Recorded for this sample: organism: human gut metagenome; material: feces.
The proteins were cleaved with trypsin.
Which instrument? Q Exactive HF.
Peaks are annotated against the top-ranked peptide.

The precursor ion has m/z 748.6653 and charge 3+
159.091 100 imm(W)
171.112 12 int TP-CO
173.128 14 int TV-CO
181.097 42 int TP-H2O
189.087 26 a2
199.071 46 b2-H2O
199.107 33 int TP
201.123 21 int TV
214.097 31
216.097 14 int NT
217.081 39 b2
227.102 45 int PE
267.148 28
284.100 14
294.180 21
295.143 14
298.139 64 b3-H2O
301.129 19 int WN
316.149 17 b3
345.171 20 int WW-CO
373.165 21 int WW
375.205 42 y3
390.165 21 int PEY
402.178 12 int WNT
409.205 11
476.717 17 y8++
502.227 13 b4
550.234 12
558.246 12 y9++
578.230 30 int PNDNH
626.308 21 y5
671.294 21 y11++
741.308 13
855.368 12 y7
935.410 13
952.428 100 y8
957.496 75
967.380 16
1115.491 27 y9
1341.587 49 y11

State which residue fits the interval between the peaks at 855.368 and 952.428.
gap=97.060; residue=proline (P); residue mass=97.053

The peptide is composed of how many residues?
It contains 18 residues.

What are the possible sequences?
  DTVWWNTPEYPNDNHPMK, probability 99%

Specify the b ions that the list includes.
b2, b3 and b4.

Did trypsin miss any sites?
None.